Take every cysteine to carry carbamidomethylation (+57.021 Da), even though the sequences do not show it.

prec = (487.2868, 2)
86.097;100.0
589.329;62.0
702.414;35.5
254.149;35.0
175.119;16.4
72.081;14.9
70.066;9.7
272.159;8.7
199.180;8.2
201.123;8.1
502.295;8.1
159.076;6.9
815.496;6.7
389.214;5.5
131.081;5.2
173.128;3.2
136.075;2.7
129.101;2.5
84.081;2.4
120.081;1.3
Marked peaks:
175.119  y1+
389.214  y3+
502.295  y4+
589.329  y5+
702.414  y6+
815.496  y7+
159.076  b2+
272.159  b3+
254.149  b3-H2O+
131.081  a2+
173.128  int. SL-CO
201.123  int. SL
72.081  immonium V
86.097  immonium L/I
Peptide: ASLLSLVDR (confidence 0.99)
Mods: none
Error: -1.4 ppm
Protein: Toxin secretion ATP-binding protein (paxB, Q88RG3)
Location: 680-688
Residues the ladder does not order: A1-S2, V7-D8

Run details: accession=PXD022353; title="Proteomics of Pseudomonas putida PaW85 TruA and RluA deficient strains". The sample originates from Pseudomonas putida KT2440. Sample conditions: strain: PaW85 (KT2440 isogenic); material: whole cells; genotype: truA deletion; medium: M9 glucose + casamino acids; time: mid-log phase. The peptides result from digestion with trypsin. What were the spectra measured on? LTQ Orbitrap XL.